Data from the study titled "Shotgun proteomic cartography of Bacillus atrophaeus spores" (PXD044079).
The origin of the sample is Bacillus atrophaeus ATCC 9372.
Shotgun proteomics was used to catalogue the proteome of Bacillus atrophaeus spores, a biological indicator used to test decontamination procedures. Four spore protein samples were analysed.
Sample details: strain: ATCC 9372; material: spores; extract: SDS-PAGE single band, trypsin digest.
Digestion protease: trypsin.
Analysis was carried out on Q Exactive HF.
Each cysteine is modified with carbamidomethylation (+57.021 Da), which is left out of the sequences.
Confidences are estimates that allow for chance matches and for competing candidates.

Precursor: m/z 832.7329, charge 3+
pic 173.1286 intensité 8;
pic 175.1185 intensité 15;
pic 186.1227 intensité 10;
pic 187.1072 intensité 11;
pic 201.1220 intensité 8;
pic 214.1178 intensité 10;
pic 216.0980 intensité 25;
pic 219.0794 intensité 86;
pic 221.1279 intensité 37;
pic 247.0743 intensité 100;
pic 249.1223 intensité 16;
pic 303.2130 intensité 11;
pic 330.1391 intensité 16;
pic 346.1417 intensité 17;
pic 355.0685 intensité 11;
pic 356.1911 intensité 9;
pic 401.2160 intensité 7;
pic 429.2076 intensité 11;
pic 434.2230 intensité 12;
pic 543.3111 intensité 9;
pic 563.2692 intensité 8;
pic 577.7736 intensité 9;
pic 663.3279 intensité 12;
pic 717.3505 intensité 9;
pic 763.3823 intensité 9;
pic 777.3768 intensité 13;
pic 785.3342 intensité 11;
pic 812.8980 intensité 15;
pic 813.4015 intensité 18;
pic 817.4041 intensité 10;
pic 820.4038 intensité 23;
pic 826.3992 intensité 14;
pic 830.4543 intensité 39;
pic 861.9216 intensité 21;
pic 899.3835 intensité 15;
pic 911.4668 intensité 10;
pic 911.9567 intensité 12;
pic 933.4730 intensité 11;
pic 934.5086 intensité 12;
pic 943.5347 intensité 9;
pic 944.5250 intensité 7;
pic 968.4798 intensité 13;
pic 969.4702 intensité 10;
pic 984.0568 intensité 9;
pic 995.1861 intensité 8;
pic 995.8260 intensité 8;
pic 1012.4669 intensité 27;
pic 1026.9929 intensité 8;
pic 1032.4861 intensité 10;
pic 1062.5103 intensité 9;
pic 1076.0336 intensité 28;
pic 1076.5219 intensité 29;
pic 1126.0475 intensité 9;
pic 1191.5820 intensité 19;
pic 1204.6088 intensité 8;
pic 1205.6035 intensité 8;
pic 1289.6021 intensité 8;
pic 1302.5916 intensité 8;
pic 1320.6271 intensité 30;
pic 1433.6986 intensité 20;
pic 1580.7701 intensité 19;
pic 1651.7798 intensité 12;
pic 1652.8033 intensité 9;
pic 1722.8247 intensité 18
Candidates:
1. DMVSQNVAAFIEEEIKEEKTDA - near certain
PTMs: none; Explained intensity: 58%; Backbone bonds with an ion: 15 of 21; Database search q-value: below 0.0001; From protein: Phosphate acyltransferase (plsX, A0ABM5LW59); Location: 311-332
Fragment ions: b2 at 247.07, a2 at 219.08, y11 at 1320.63, y19++ at 1076.03, internal-SQ at 216.10, y7 at 820.40, y15++ at 861.92, y12 at 1433.70, y10 at 1191.58, y13 at 1580.77, y15 at 1722.82, b3 at 346.14, internal-SQN at 330.14, b9-NH3 at 899.38, y14++ at 826.40, y17++ at 968.48, y14 at 1651.78, y4 at 434.22, internal-VSQN at 429.21, y8 at 933.47, internal-VS at 187.11, y14-H2O++ at 817.40, internal-NV-CO at 186.12, internal-NV at 214.12, y16++ at 911.47, y12++ at 717.35, y9 at 1062.51, internal-NVAA at 356.19, y11-H2O at 1302.59, y5 at 563.27